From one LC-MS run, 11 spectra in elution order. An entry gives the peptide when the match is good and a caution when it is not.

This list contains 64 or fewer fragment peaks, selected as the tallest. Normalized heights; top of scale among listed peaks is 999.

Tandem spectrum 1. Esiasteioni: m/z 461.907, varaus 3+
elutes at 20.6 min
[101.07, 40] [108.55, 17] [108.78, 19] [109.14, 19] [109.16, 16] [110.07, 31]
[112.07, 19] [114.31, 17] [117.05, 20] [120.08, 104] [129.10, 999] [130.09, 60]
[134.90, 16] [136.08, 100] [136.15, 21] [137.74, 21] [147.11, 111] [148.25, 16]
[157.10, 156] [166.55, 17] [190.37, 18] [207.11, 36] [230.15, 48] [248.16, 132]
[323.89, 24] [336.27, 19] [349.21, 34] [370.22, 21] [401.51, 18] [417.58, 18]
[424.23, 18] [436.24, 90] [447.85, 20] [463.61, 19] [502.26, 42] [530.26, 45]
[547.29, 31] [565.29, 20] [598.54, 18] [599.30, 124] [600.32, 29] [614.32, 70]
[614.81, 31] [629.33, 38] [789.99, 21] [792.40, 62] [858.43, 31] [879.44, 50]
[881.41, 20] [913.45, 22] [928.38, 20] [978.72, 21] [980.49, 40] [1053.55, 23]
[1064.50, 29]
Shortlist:
* GVVNRC[Carbamidomethyl]VYSTTK (99%)
Chemical formula: C58H98N18O19S; Monoisotopic mass: 1382.6976 Da; Protein match: Dehydrogenase/reductase SDR family member 6 (BDH2, Q9BUT1); Residues: 140-151; Taxon: Homo sapiens; Observed mass: 1382.699 Da
Peak annotations: 129.10 a2, 130.09 y1-NH3, 136.08 Imm-Y, 147.11 y1, 157.10 b2, 230.15 y2-H2O, 248.16 y2, 349.21 y3, 436.24 y4, 599.30 y5, 614.32 y10++

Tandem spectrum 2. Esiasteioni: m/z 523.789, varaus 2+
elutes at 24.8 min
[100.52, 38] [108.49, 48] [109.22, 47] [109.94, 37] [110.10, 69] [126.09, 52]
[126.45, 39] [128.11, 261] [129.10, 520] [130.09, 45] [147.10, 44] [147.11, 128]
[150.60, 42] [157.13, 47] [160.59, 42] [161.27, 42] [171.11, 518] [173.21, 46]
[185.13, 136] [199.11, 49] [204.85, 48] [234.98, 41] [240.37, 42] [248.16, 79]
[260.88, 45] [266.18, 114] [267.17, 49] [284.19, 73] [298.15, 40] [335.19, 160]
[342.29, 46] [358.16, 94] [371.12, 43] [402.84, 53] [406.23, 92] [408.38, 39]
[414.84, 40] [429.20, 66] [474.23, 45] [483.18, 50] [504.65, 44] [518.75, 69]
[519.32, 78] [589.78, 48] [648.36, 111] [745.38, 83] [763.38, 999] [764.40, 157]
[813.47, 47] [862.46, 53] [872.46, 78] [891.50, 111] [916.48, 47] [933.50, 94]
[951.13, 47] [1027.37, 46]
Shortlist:
* [Acetyl]-LKDELASTK (95%)
Chemical formula: C45H79N11O17; Monoisotopic mass: 1045.5655 Da; Protein match: B-cell receptor-associated protein 31 (BCAP31, P51572); Residues: 191-199; Taxon: Homo sapiens; Observed mass: 1045.563 Da
Peak annotations: 128.11 a1, 129.10 y1-H2O, 130.09 y1-NH3, 147.11 y1, 157.13 internal-LA-CO, 185.13 internal-LA, 248.16 y2, 266.18 b2-H2O, 267.17 b2-NH3, 284.19 b2, 335.19 y3, 358.16 internal-DEL, 406.23 y4, 429.20 internal-DELA, 519.32 y5, 648.36 y6, 745.38 y7-H2O, 763.38 y7

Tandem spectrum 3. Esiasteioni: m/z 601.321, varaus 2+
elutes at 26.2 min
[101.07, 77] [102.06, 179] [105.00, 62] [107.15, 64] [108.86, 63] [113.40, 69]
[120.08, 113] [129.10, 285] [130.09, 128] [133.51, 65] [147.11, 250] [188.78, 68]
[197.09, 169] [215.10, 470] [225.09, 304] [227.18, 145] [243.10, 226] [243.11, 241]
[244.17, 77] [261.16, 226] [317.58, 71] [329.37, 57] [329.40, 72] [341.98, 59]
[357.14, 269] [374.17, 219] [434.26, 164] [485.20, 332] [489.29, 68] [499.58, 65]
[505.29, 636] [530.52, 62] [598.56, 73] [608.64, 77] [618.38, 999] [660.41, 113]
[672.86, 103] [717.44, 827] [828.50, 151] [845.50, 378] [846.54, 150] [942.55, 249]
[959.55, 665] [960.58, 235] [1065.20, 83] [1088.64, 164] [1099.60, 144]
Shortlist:
* [Acetyl]-AENQVLAMRK (99%)
Chemical formula: C50H88N16O16S; Monoisotopic mass: 1200.6285 Da; Protein match: B-cell receptor-associated protein 31 (BCAP31, P51572); Residues: 205-214; Taxon: Homo sapiens; Observed mass: 1200.627 Da
Peak annotations: 101.07 Imm-Q, 102.06 Imm-E, 129.10 y1-H2O, 130.09 y1-NH3, 147.11 y1, 215.10 a2, 225.09 b2-H2O, 243.10 b2, 243.11 internal-NQ, 357.14 b3, 434.26 y3, 485.20 b4, 505.29 y4, 618.38 y5, 717.44 y6, 845.50 y7, 959.55 y8

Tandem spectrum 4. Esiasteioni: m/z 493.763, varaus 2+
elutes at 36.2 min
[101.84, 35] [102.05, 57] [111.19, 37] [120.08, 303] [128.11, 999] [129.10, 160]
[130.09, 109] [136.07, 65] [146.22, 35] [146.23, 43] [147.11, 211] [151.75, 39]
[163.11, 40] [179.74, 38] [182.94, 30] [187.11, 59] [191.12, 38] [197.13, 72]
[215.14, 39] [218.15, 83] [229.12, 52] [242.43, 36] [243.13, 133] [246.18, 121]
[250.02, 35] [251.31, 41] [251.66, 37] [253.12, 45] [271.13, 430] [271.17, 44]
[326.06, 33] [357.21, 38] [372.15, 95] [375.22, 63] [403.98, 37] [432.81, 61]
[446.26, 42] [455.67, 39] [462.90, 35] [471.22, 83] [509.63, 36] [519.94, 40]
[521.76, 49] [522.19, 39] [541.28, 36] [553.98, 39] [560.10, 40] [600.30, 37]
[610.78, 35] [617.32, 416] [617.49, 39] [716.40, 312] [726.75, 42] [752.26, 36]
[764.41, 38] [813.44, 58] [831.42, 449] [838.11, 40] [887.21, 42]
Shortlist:
* [Acetyl]-LDVGNAEVK (99%)
Chemical formula: C42H71N11O16; Monoisotopic mass: 985.5080 Da; Protein match: B-cell receptor-associated protein 31 (BCAP31, P51572); Residues: 168-176; Taxon: Homo sapiens; Observed mass: 985.511 Da
Peak annotations: 102.05 Imm-E, 128.11 a1, 129.10 y1-H2O, 130.09 y1-NH3, 147.11 y1, 229.12 internal-EV, 243.13 a2, 246.18 y2, 253.12 b2-H2O, 271.13 b2, 357.21 y3-H2O, 372.15 internal-GNAE, 375.22 y3, 446.26 y4, 600.30 y6-NH3, 617.32 y6, 716.40 y7, 831.42 y8

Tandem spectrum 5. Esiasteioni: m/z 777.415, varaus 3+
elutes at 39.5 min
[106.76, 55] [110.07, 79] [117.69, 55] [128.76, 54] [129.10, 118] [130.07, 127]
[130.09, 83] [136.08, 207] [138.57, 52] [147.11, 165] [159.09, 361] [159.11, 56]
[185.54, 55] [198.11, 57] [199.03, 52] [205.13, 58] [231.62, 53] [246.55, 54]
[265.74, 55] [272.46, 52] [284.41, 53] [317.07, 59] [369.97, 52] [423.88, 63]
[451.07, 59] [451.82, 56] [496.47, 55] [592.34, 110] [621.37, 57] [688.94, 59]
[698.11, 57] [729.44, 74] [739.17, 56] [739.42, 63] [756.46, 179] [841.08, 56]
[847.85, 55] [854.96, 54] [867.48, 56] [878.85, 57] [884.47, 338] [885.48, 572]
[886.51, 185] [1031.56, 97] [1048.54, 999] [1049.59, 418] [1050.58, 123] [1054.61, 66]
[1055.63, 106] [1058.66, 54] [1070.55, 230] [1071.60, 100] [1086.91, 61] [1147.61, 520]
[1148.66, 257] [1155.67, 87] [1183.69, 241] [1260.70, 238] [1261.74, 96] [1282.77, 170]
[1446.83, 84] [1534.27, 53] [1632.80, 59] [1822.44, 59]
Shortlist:
* GTGLHRYVWLVYEQDRPLK (90%)
Chemical formula: C108H164N30O28; Monoisotopic mass: 2329.2331 Da; Protein match: Phosphatidylethanolamine-binding protein 1 (PEBP1, P30086); Residues: 114-132; Taxon: Homo sapiens; Observed mass: 2329.223 Da
Peak annotations: 110.07 Imm-H, 129.10 y1-H2O, 130.09 y1-NH3, 136.08 Imm-Y, 147.11 y1, 159.09 Imm-W, 739.42 y6-NH3, 854.96 y13++, 867.48 y7-H2O, 884.47 b8, 885.48 y7, 1048.54 y8, 1070.55 b9, 1147.61 y9, 1260.70 y10

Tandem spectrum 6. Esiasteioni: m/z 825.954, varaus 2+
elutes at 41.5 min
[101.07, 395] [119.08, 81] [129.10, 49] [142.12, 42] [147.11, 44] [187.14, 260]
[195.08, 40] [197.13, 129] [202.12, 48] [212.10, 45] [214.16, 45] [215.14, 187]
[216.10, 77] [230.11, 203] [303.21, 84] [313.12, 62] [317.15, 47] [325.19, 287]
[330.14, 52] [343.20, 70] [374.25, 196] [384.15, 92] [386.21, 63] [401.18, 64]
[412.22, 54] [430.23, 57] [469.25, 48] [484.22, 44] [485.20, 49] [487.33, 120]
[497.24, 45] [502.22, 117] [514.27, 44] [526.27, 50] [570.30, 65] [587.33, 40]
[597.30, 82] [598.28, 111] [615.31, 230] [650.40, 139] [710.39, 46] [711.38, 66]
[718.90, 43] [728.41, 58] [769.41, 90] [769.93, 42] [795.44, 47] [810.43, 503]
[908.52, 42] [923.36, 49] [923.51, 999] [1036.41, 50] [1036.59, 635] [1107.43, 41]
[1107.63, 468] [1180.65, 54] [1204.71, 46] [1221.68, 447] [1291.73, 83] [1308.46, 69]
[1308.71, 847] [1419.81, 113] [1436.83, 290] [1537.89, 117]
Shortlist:
* ITQSNAILC[Carbamidomethyl]YIARK (99%)
Chemical formula: C72H123N21O21S; Monoisotopic mass: 1649.8923 Da; Observed mass: 1649.893 Da
Peak annotations: 101.07 Imm-Q, 129.10 y1-H2O, 147.11 y1, 187.14 a2, 197.13 b2-H2O, 202.12 internal-TQ-CO, 212.10 internal-TQ-H2O, 215.14 b2, 216.10 internal-QS, 230.11 internal-TQ, 303.21 y2, 317.15 internal-TQS, 325.19 b3-H2O, 330.14 internal-QSN, 343.20 b3, 374.25 y3, 412.22 b4-H2O, 430.23 b4, 487.33 y4, 526.27 b5-H2O, 597.30 b6-H2O, 598.28 b6-NH3, 615.31 b6, 650.40 y5, 769.41 y13++, 810.43 y6, 923.51 y7, 1036.59 y8, 1107.63 y9, 1221.68 y10, 1308.71 y11

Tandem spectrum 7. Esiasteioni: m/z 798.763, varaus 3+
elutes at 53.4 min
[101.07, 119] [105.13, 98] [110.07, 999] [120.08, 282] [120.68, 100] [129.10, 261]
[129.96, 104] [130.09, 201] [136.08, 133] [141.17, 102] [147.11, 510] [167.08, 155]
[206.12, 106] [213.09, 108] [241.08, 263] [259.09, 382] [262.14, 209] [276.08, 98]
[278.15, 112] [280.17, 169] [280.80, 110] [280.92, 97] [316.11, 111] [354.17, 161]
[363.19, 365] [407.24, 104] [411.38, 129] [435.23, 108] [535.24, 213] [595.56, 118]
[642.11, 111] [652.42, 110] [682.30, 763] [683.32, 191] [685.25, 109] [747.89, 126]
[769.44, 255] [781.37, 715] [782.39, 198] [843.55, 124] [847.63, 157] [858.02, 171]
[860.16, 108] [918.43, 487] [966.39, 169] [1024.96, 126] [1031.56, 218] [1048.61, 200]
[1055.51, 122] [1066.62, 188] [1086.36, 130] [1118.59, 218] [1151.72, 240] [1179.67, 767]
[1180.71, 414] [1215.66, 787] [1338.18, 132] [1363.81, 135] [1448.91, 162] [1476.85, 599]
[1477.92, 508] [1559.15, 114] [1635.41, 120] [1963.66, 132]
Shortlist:
* [Acetyl]-ESILQRPLSLPSLHVFGDTDK (90%)
Chemical formula: C107H172N28O34; Monoisotopic mass: 2393.2591 Da; Protein match: Esterase OVCA2 (OVCA2, Q8WZ82); Residues: 160-180; Taxon: Homo sapiens; Observed mass: 2393.267 Da
Peak annotations: 101.07 Imm-Q, 110.07 Imm-H, 120.08 Imm-F, 129.10 y1-H2O, 130.09 y1-NH3, 147.11 y1, 241.08 b2-H2O, 259.09 b2, 262.14 y2, 354.17 b3-H2O, 363.19 y3, 435.23 internal-PSLH, 535.24 y5, 682.30 y6, 781.37 y7, 918.43 y8, 1179.67 b10, 1476.85 b13

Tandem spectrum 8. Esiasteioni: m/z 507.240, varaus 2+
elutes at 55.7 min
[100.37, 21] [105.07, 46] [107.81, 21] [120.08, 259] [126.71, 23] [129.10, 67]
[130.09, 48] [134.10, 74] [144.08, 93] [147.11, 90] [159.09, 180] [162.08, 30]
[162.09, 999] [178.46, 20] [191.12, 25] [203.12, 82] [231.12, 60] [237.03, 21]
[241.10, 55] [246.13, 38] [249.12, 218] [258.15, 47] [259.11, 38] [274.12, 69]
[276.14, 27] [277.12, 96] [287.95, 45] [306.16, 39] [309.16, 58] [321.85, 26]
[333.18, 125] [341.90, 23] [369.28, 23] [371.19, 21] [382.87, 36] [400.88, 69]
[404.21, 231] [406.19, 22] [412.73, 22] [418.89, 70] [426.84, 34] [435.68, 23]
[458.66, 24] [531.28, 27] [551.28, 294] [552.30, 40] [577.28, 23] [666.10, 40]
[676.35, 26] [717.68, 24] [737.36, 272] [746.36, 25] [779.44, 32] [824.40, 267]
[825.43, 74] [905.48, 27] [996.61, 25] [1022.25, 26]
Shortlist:
* [Acetyl]-FSWFAGEK (99%)
Chemical formula: C50H64N10O13; Monoisotopic mass: 1012.4654 Da; Protein match: Glutathione S-transferase Mu 3 (GSTM3, P21266); Residues: 149-156; Taxon: Homo sapiens; Observed mass: 1012.465 Da
Peak annotations: 120.08 Imm-F, 129.10 y1-H2O, 130.09 y1-NH3, 147.11 y1, 159.09 Imm-W, 162.09 a1, 246.13 internal-SW-CO, 249.12 a2, 258.15 y2-H2O, 259.11 b2-H2O, 274.12 internal-SW, 276.14 internal-FAG, 277.12 b2, 333.18 y3, 404.21 y4, 551.28 y5, 737.36 y6, 824.40 y7

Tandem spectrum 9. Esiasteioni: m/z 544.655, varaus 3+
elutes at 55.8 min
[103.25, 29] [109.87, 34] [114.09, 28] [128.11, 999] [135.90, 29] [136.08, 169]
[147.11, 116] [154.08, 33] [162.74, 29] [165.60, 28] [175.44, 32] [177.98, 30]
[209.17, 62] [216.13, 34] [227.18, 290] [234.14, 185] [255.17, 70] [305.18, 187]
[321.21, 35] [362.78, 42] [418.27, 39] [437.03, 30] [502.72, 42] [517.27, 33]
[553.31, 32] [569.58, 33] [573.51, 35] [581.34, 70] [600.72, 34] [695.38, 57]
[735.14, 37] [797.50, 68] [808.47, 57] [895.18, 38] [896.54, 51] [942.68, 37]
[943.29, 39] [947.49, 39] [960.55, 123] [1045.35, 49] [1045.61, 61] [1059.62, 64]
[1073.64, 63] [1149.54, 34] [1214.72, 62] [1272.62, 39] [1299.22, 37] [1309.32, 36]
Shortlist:
* [Acetyl]-LVQTRAILNYIASK (99%)
Chemical formula: C74H126N20O21; Monoisotopic mass: 1630.9406 Da; Observed mass: 1630.943 Da
Peak annotations: 128.11 a1, 136.08 Imm-Y, 147.11 y1, 216.13 y2-H2O, 227.18 a2, 234.14 y2, 255.17 b2, 305.18 y3, 418.27 y4, 695.38 y6, 808.47 y7

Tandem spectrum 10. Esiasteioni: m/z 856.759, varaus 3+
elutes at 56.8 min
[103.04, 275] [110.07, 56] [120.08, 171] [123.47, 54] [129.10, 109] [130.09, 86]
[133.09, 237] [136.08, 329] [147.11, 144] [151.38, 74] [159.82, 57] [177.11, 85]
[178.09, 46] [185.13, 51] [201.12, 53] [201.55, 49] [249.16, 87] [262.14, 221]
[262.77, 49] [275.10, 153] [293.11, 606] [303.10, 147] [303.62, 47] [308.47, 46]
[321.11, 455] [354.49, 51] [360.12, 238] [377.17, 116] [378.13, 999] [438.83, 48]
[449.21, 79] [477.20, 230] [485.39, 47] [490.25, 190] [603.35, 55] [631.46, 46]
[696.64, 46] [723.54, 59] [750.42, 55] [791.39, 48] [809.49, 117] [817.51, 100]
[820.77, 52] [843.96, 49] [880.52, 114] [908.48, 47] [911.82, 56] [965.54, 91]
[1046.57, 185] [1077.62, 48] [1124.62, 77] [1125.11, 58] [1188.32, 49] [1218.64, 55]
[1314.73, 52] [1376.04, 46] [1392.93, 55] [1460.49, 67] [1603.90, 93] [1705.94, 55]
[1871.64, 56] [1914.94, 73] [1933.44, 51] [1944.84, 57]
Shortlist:
* [Acetyl]-DYGVYLEDSGHTLRGLFIIDDK (90%)
Chemical formula: C116H174N28O38; Monoisotopic mass: 2567.2544 Da; Protein match: Peroxiredoxin-4 (PRDX4, Q13162); Residues: 187-208; Taxon: Homo sapiens; Observed mass: 2567.255 Da
Peak annotations: 110.07 Imm-H, 120.08 Imm-F, 129.10 y1-H2O, 130.09 y1-NH3, 136.08 Imm-Y, 147.11 y1, 262.14 y2, 293.11 a2, 303.10 b2-H2O, 321.11 b2, 360.12 b3-H2O, 377.17 y3, 378.13 b3, 449.21 a4, 477.20 b4, 490.25 y4, 603.35 y5, 908.48 y16++

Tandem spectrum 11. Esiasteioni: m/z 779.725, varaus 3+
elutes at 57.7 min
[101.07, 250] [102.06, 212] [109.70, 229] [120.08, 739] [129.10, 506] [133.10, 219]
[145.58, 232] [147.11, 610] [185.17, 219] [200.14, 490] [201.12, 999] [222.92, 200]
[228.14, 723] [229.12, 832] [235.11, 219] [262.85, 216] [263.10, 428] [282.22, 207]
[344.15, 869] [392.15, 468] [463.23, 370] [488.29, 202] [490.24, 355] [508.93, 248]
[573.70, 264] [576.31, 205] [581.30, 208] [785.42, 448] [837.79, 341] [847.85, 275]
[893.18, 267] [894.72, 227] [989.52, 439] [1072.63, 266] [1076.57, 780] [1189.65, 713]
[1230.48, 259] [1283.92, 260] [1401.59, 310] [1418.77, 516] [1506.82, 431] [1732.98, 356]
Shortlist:
* VEDFLNLSTQLSGFHIC[Carbamidomethyl]IDK isolated at M+1 (60%)
Observed mass: 2336.153 Da (M+1 peak)
Peak annotations: 101.07 Imm-Q, 102.06 Imm-E, 120.08 Imm-F, 129.10 y1-H2O, 147.11 y1, 201.12 a2, 229.12 b2, 344.15 b3, 488.29 internal-FLNL

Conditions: Biological source: Homo sapiens. Protease used: trypsin. Note that fragmentation was by HCD.